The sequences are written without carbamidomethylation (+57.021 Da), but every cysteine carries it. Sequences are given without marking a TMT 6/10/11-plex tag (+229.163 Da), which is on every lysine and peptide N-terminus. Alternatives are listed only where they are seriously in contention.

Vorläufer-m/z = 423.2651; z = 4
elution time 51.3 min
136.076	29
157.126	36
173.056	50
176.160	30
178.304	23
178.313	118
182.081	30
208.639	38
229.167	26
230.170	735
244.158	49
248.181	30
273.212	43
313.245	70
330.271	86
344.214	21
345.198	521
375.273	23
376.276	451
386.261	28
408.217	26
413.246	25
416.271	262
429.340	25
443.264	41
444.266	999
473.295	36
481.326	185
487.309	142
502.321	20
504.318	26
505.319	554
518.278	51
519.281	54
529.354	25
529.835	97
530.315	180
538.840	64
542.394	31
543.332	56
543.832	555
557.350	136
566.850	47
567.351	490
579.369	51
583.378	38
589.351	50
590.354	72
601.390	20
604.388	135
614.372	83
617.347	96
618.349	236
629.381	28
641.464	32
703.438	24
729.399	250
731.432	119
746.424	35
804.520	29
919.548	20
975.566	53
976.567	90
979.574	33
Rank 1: DVLGDKVEK
Confidence in the match: confident, 99%
Molecular formula: C67[13C]12H135N14[15N]3O22; Calculated monoisotopic mass: 1689.0281 Da; Explained intensity: 72%; Cleavages seen: 8 of 8; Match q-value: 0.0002; Precursor neutral mass: 1689.031 Da; Residues the ladder does not order: none
Ion assignments:
173.056 → internal GD
230.170 → whole tag
244.158 → y2-18^2
345.198 → b1
376.276 → y1
444.266 → b2
473.295 → internal DK
481.326 → y4^2
487.309 → y2-18
505.319 → y2
529.354 → a3
529.835 → y5-18^2
530.315 → internal GDK
538.840 → y5^2
543.832 → b6^2
557.350 → b3
567.351 → y6^2
604.388 → y3
614.372 → b4
629.381 → internal GDKV
729.399 → b5

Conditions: The sample derives from Arabidopsis thaliana. The proteins were cleaved with trypsin. The peptide ions were fragmented by HCD; the mass spectrometer was Orbitrap Fusion Lumos.